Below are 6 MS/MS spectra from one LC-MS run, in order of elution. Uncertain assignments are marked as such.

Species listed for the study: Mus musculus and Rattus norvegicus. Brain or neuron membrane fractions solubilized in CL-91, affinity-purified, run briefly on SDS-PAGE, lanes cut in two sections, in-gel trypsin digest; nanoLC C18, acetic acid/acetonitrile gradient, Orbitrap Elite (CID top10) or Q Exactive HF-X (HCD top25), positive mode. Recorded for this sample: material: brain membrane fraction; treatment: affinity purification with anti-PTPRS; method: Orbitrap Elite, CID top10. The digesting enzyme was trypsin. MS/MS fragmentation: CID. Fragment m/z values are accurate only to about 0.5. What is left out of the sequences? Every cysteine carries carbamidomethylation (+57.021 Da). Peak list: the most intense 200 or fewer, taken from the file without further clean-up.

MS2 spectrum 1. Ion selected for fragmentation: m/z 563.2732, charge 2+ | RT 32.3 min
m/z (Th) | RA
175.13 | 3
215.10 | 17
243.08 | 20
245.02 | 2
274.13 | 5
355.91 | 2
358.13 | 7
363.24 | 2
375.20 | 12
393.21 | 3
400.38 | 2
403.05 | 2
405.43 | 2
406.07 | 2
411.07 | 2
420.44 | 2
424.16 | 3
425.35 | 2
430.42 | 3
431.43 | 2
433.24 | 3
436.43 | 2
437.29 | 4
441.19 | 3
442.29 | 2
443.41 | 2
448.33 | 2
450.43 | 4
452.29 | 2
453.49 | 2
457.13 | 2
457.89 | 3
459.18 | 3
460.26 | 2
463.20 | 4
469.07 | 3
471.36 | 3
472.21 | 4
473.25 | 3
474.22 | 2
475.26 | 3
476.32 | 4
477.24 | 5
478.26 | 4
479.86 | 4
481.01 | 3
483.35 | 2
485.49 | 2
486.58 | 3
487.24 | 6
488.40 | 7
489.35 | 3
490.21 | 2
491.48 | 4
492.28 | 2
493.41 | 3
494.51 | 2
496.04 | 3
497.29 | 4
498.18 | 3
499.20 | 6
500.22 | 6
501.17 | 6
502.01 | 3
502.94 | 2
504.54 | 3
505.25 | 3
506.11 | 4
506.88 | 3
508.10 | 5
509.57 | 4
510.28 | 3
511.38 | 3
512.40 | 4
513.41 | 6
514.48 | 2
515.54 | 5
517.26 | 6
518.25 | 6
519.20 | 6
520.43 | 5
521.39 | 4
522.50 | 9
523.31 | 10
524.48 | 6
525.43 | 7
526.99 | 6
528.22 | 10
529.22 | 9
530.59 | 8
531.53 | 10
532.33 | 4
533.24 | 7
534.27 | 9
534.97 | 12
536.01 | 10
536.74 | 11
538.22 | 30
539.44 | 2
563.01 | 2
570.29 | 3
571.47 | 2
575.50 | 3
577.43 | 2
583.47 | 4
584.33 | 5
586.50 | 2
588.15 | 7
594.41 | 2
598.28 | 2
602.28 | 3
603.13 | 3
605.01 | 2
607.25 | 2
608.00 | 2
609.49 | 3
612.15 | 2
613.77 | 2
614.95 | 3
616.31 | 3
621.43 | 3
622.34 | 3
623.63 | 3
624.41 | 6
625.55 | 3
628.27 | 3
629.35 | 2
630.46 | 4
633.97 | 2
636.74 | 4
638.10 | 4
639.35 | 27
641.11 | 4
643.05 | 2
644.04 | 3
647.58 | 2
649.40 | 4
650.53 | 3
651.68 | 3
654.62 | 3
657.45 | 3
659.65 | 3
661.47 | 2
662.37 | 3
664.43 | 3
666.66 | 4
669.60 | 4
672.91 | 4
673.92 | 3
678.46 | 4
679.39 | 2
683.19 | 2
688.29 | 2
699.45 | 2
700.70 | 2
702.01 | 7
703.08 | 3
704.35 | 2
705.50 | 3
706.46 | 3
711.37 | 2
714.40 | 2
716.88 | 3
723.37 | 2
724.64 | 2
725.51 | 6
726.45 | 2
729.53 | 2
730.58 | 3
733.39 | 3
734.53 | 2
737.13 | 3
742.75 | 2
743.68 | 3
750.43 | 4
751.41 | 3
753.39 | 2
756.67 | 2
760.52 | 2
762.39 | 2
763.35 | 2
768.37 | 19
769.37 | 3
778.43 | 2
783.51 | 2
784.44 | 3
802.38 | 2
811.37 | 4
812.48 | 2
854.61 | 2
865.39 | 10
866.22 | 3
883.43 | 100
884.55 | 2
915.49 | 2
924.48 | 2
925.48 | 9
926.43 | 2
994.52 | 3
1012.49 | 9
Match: LEDETYTVR
Probability correct: 0.99
Elemental formula: C48H76N12O19
Intensity explained: 29%
Observed mass: 1124.532 Da
Assigned peaks:
175.13,y1
215.10,a2
243.08,b2
274.13,y2
375.20,y3
487.24,b4
538.22,y4
639.35,y5
768.37,y6
769.37,y6 isotope
865.39,y7-H2O
866.22,y7-H2O isotope
883.43,y7
884.55,y7 isotope
1012.49,y8

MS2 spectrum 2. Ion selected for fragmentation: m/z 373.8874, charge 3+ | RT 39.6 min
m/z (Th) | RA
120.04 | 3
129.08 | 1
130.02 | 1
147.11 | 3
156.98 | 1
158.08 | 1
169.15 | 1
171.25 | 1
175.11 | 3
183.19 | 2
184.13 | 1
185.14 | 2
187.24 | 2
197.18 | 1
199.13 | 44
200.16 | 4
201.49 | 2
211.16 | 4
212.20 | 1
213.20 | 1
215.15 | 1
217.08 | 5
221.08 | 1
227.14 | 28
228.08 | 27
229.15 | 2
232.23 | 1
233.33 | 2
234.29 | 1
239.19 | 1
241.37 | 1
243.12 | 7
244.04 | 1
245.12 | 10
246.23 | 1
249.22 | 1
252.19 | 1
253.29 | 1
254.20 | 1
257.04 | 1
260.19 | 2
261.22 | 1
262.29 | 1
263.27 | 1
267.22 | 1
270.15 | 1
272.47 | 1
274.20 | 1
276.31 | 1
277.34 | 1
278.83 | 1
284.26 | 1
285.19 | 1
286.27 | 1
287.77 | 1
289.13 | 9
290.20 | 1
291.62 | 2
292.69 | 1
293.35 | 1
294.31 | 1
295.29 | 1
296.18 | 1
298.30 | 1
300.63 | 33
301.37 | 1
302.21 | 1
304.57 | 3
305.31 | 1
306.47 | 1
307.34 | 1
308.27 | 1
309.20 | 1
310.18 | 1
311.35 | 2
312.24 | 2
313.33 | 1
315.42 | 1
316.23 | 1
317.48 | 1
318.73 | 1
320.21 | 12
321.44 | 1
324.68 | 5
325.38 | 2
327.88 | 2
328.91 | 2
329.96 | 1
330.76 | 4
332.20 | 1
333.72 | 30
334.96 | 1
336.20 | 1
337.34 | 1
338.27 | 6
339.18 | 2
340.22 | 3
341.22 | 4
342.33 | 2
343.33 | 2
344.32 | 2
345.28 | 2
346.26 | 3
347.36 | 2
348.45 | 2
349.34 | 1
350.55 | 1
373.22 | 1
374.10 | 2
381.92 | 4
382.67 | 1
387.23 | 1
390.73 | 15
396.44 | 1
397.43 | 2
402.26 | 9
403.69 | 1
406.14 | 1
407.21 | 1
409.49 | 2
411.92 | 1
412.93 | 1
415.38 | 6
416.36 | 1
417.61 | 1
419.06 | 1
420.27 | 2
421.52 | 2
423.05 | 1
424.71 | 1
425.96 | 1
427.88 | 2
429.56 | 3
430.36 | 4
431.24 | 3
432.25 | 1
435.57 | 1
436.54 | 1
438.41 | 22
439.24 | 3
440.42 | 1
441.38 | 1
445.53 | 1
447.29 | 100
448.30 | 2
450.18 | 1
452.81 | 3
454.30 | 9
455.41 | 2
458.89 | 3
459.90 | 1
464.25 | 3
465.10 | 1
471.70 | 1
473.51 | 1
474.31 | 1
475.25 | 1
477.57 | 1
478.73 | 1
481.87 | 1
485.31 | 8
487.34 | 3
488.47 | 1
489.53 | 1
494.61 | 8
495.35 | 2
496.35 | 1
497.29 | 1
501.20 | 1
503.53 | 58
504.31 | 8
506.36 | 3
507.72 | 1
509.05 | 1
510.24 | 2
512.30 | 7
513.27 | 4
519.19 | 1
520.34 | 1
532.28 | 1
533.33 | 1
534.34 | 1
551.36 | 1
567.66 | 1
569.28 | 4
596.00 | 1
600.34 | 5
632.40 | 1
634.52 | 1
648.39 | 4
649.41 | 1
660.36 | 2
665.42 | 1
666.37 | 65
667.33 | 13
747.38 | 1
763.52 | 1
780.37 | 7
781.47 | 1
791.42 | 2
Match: ILINPGN[Deamidated]HLK
Probability correct: 0.99
Elemental formula: C51H86N14O14
Intensity explained: 50%
Observed mass: 1118.640 Da
Assigned peaks:
147.11,y1
199.13,a2
227.14,b2
243.12,y2-NH3
260.19,y2
333.72,y6++
340.22,b3
390.73,y7++
447.29,y8++
454.30,b4
455.41,b4 isotope
487.34,b9++
503.53,y9++
512.30,y4
569.28,y5
666.37,y6
667.33,y6 isotope
780.37,y7
781.47,y7 isotope

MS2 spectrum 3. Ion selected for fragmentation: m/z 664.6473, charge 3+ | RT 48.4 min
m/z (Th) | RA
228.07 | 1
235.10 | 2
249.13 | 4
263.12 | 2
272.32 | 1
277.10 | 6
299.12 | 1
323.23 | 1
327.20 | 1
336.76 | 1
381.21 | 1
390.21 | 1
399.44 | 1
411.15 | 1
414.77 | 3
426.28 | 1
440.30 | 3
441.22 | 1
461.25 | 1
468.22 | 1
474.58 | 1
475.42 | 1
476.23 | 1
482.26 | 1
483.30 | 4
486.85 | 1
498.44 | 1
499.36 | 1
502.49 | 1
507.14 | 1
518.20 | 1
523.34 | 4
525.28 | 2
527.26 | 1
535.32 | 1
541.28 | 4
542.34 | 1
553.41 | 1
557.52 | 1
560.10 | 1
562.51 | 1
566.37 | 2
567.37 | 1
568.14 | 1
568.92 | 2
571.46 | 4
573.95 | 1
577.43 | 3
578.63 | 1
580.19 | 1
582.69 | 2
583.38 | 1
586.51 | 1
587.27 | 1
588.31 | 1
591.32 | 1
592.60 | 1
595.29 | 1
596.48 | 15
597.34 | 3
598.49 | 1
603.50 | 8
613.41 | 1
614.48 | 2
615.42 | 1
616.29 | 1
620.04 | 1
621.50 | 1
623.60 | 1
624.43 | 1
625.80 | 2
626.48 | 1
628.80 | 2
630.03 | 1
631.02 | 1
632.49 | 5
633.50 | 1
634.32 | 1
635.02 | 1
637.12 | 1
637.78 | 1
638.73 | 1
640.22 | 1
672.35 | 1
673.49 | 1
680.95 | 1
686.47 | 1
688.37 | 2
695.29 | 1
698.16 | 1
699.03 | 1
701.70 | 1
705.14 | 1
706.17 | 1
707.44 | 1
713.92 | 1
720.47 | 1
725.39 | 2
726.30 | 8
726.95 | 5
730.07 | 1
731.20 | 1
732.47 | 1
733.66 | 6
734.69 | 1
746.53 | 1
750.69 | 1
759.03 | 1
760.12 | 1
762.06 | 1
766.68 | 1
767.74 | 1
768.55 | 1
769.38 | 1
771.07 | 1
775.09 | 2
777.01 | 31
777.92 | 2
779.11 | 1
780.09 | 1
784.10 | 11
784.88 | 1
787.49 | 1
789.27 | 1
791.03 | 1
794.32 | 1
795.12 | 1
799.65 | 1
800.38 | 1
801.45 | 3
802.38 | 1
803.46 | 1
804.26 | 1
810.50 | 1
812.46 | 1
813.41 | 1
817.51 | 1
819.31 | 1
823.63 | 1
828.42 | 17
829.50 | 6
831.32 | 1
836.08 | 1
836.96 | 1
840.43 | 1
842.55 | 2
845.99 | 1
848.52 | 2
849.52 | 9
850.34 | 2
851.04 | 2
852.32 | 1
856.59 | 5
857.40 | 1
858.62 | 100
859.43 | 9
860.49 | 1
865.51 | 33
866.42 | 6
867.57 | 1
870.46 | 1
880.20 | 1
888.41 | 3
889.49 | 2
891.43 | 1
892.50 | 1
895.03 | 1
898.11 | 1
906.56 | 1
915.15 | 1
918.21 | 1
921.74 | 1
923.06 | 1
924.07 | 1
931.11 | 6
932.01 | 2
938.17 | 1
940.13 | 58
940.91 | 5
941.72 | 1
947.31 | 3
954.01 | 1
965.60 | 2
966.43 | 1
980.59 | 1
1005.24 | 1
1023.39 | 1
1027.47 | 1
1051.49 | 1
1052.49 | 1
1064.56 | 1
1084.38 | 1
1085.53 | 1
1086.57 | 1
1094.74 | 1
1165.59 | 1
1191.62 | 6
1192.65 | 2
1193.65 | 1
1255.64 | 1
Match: none found
Observed mass: 1990.920 Da

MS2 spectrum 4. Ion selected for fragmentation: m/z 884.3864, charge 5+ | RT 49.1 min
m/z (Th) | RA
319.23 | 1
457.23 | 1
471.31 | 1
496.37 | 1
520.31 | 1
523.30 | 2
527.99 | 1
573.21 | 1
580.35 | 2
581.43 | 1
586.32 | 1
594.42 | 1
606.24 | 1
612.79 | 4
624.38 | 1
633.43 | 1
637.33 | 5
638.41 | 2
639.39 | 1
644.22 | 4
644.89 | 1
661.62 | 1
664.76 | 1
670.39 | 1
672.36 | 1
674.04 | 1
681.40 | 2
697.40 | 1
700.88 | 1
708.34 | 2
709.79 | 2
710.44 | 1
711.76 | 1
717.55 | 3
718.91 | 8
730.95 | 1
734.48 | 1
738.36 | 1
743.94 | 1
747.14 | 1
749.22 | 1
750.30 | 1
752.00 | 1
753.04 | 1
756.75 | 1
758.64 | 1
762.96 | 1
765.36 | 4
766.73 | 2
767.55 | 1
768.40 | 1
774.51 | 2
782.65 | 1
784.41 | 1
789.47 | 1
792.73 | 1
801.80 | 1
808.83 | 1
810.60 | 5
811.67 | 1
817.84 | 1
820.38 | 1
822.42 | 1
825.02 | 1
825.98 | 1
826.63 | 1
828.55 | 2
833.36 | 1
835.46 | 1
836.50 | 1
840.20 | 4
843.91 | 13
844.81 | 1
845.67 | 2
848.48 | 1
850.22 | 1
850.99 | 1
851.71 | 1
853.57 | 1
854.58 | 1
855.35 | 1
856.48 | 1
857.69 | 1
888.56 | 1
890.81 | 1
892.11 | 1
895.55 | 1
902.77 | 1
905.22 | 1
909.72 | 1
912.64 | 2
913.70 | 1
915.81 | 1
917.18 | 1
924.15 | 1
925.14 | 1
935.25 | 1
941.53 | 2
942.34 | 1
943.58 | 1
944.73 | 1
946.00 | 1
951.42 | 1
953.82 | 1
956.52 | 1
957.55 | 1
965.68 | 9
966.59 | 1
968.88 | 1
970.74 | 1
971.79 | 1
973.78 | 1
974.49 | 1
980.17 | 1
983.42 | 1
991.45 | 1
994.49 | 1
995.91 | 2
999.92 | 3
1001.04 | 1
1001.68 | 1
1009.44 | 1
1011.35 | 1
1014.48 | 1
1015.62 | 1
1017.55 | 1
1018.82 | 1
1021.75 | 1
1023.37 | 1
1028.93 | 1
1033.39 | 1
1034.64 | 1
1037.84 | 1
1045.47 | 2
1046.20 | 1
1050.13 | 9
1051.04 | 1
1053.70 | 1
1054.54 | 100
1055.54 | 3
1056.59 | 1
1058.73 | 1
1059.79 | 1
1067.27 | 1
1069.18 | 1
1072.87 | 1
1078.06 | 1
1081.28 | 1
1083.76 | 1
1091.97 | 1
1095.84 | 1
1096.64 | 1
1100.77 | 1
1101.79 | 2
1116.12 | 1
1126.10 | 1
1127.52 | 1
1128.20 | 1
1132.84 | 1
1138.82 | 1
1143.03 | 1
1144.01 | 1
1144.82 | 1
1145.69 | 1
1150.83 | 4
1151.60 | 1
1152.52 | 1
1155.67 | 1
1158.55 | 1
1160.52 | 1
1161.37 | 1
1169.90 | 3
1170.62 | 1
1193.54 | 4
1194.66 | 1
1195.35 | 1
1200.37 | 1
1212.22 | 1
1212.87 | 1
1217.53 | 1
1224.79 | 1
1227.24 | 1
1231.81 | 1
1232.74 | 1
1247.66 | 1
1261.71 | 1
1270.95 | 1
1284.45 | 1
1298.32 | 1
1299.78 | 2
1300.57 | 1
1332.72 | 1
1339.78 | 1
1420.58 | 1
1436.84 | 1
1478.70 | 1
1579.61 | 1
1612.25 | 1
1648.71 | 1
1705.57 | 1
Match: unassigned
Observed mass: 4416.896 Da

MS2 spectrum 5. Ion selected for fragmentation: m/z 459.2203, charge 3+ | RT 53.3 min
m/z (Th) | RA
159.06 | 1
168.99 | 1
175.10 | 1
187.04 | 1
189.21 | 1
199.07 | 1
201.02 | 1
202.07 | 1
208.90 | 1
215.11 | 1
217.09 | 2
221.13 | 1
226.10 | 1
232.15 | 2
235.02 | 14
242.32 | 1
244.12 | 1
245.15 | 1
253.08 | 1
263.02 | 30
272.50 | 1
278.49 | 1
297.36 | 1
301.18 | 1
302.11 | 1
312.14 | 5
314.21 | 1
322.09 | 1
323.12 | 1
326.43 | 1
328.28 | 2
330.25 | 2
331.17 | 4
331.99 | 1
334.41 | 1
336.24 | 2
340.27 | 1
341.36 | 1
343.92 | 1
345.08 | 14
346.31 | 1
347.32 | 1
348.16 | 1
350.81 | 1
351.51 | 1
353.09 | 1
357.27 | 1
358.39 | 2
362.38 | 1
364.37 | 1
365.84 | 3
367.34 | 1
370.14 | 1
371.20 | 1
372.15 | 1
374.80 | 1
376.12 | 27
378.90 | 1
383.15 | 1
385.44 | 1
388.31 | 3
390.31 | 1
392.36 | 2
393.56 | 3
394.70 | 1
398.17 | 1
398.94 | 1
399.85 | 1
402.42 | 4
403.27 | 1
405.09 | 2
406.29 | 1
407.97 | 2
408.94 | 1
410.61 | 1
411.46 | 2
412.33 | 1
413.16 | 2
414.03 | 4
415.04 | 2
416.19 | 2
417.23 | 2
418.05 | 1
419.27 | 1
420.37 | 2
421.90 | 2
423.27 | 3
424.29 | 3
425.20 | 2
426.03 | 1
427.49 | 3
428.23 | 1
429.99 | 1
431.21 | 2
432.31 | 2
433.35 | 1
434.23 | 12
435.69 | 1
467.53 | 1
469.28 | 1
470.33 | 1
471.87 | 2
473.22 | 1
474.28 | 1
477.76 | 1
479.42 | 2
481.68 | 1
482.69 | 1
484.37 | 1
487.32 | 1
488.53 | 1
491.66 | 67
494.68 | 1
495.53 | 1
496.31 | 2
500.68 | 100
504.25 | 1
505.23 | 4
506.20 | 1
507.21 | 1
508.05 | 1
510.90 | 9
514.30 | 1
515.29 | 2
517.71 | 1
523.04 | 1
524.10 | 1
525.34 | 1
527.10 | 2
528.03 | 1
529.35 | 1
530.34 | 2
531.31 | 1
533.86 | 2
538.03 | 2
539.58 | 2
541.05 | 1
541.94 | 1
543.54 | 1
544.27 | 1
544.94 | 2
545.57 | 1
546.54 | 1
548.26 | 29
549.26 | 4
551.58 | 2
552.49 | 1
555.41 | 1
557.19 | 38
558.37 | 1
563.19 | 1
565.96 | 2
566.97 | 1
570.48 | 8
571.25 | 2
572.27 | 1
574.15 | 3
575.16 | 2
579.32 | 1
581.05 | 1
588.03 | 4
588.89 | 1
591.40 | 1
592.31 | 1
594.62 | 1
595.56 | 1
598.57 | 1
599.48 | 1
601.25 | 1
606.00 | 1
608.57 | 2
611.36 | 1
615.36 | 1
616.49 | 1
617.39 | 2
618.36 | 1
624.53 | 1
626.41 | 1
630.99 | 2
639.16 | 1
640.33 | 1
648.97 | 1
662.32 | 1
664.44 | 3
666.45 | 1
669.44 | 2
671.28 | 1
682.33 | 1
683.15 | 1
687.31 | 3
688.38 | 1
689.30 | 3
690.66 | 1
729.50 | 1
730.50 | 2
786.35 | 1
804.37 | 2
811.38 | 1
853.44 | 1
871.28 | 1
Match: DFLPVDPSASN[Deamidated]GR
Probability correct: 0.98
Elemental formula: C59H90N16O22
Intensity explained: 57%
Observed mass: 1374.639 Da
Assigned peaks:
235.02,a2
263.02,b2
345.08,y7++
376.12,b3
416.19,y4-H2O
434.23,y4
491.66,y10-H2O++
500.68,y10++
505.23,y5
506.20,y5 isotope
548.26,y11-H2O++
557.19,y11++
630.99,y12++
687.31,b6
688.38,b6 isotope
689.30,y7
804.37,y8

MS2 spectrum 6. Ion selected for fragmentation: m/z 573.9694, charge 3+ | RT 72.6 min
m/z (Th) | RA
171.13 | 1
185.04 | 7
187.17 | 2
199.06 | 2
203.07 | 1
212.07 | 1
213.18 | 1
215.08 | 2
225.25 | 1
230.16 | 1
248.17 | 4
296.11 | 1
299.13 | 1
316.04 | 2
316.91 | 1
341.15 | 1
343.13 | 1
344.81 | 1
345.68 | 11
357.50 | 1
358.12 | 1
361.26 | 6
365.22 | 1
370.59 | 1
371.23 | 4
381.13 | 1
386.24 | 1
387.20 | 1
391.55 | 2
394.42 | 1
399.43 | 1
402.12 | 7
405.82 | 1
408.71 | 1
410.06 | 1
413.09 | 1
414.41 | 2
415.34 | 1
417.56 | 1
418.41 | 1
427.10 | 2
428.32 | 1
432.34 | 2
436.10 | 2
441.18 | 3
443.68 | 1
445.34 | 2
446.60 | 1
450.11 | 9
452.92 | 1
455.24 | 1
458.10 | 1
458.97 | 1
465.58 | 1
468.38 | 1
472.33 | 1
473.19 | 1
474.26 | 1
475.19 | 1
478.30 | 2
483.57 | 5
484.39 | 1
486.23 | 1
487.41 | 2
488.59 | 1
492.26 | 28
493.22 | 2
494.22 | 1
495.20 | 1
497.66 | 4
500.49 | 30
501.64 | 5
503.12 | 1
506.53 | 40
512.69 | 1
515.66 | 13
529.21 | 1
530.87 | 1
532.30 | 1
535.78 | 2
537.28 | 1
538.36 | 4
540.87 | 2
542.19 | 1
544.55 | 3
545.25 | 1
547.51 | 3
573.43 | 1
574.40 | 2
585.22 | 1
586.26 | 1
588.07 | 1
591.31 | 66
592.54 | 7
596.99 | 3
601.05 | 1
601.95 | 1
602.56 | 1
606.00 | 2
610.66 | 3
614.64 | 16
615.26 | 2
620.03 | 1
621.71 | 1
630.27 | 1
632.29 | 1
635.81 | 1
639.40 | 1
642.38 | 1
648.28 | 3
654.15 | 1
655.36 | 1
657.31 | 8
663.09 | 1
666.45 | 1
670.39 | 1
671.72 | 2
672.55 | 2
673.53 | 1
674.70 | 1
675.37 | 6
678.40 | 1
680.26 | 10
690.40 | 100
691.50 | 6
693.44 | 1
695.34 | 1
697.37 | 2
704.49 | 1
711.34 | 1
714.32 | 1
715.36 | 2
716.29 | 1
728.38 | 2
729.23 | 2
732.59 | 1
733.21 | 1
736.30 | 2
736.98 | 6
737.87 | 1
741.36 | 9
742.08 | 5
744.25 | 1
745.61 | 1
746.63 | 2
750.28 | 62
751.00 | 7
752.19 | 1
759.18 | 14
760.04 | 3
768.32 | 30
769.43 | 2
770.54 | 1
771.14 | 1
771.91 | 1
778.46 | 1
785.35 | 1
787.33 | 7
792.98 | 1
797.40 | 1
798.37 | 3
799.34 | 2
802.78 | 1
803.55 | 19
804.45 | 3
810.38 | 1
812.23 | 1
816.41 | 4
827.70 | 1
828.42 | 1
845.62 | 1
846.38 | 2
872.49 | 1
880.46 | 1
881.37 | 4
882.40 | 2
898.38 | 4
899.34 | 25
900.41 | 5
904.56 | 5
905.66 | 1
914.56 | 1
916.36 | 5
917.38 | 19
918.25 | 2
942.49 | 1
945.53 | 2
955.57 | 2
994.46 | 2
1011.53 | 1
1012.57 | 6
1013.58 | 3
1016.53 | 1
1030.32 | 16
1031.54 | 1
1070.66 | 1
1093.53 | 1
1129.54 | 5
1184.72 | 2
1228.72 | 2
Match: ALWEN[Deamidated]NSTIVVMLTK
Probability correct: 0.95
Elemental formula: C77H126N18O24S
Intensity explained: 53%
Observed mass: 1718.886 Da
Assigned peaks:
185.04,b2
248.17,y2
345.68,y6++
361.26,y3
371.23,b3
450.11,b8-H2O++
492.26,y4
493.22,y4 isotope
506.53,b9-H2O++
515.66,b9++
591.31,y5
614.64,b11++
675.37,y12++
680.26,b12++
690.40,y6
691.50,y6 isotope
736.98,b13++
768.32,y13++
798.37,b7-H2O
803.55,y7
804.45,y7 isotope
899.34,b8-H2O
900.41,b8-H2O isotope
904.56,y8
905.66,y8 isotope
917.38,b8
918.25,b8 isotope
1129.54,b10